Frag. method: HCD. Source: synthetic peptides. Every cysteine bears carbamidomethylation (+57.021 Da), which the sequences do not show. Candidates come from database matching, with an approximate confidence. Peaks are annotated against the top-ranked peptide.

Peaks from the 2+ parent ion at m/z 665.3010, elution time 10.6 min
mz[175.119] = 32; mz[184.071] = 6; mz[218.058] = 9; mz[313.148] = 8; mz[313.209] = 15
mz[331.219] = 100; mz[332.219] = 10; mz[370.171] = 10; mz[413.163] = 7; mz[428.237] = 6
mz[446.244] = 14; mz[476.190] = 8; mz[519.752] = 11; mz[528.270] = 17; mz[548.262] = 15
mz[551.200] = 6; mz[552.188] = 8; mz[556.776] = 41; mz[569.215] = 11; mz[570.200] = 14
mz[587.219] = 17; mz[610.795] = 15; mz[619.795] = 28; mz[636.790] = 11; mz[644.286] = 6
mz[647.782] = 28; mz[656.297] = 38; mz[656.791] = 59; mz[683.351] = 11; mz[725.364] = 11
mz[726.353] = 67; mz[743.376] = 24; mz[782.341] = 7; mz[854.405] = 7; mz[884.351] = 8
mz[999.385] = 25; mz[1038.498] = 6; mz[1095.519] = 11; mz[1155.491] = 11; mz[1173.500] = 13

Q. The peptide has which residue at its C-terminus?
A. Arginine, R.

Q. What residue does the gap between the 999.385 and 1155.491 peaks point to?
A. The gap amounts to 156.106; the matching residue is arginine (R) at residue mass 156.101.

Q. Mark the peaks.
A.
175.119,y1+ +R
331.219,y2+ +R
446.244,y3+ +D
743.376,y6+ +PAE
528.270,y9++ +PSQ
556.776,y10++ +G
636.790,y11++ +C
218.058,b2+ +GC
587.219,b6+
884.351,b9+ +PAE
999.385,b10+ +D
1155.491,b11+ +R
313.209,y2-H2O+
428.237,y3-H2O+
725.364,y6-H2O+
726.353,y6-NH3+
854.405,y7-NH3+
1038.498,y9-NH3+
519.752,y9-NH3++
1095.519,y10-NH3+
548.262,y10-NH3++
569.215,b6-H2O+
570.200,b6-NH3+
656.297,precursor-H2O++
656.791,precursor-NH3++
313.148,int. PSQ
370.171,int. GPSQ
413.163,int. PAED

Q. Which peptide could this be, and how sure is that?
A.
1) GCGPSQPAEDRR, probability 0.99

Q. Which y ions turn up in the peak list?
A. y1, y2, y3, y6, y9, y10 and y11.

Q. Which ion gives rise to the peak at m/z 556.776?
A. m/z 556.776 is assigned as y10++, that is, the last 10 residues (GPSQPAEDRR), charge 2+.